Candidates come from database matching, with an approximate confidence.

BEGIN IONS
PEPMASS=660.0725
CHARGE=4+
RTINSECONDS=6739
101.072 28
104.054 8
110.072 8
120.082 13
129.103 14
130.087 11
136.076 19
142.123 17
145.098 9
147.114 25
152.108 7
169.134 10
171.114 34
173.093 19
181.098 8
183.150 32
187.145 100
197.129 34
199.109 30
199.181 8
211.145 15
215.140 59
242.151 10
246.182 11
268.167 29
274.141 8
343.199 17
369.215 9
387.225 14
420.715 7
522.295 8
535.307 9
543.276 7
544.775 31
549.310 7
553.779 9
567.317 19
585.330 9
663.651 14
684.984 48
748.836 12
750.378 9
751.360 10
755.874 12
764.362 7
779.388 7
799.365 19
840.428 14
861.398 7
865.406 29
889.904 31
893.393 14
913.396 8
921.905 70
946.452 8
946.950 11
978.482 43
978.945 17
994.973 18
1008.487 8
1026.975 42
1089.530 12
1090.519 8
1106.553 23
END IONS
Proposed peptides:
#1 LTATPTPLGGMTGFHM[Oxidation]QTEDRTMK [high]
Mods: oxidation on M16; Elemental formula: C111H181N31O37S3; Monoisotopic mass: 2636.2397 Da; Mass error: +8.0 ppm; Explained intensity: 68%; Backbone bonds with an ion: 10 of 23; Taxon: Homo sapiens; Order not fixed by the main ion series: L1-T2, A3-T4, P5-T6, P7-L8, G10-M11, G13-M16, Q17-D20, R21-M23
Explained peaks: 101.072: Q immonium | 104.054: M immonium | 110.072: H immonium | 120.082: F immonium | 129.103: y1-H2O | 130.087: y1-NH3 | 145.098: internal-TA-CO | 147.114: y1 | 171.114: internal-LG | 173.093: internal-TA | 181.098: y3-H2O++ | 183.150: internal-PL-CO | 187.145: a2 | 197.129: b2-H2O | 199.109: internal-TP | 211.145: internal-PL | 215.140: b2 | 268.167: b3-H2O | 274.141: internal-TAT | 369.215: b4-H2O | 387.225: b4 | 535.307: y4 | 567.317: b6-H2O | 585.330: b6 | 684.984: y18+++ | 748.836: y12++ | 799.365: y13++ | 861.398: y15-CH4SO++ | 889.904: y16-CH4SO++ | 893.393: y15++ | 913.396: y16-NH3++ | 921.905: y16++ | 994.973: y18-CH4SO++ | 1008.487: y8 | 1026.975: y18++

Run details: Sample origin: Homo sapiens. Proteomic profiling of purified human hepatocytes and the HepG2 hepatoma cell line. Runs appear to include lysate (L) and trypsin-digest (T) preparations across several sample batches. Digested with trypsin. Method used for fragmentation: HCD.